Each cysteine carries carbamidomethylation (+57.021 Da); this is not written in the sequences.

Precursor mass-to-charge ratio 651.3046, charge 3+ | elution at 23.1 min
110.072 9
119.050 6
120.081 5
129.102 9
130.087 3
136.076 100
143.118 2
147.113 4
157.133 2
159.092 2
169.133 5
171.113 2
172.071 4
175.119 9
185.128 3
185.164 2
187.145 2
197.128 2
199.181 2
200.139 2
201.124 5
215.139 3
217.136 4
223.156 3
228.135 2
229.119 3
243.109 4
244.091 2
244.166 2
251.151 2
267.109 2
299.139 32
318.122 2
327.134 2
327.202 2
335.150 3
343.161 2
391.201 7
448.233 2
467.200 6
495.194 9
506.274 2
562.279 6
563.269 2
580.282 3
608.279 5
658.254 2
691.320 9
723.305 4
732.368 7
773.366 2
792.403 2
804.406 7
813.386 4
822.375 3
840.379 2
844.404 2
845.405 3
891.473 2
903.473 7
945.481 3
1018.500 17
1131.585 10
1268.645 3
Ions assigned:
175.119 → y1
335.150 → y2
448.233 → y3
562.279 → y4
691.320 → y5
804.406 → y6
903.473 → y7
1018.500 → y8
1131.585 → y9
1268.645 → y10
813.386 → y14^2
327.134 → b2
318.122 → y2-NH3
299.139 → a2
172.071 → internal-GN
200.139 → internal-NL-CO
201.124 → internal-ID-CO
223.156 → internal-HI-CO
228.135 → internal-NL
229.119 → internal-ID
244.091 → internal-NE
251.151 → internal-HI
267.109 → internal-EH
110.072 → H immonium
136.076 → Y immonium
Leading candidate: YYGGNEHIDVIENLCR
Conf.: 99%
Alternatives: n/a
Chemical formula: C84H126N24O28S; Error: +1.3 ppm; Backbone bonds with an ion: 11 of 15; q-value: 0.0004; Measured neutral mass: 1950.892 Da

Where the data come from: Digestion of the proteins employed trypsin. For these measurements the instrument was Q Exactive.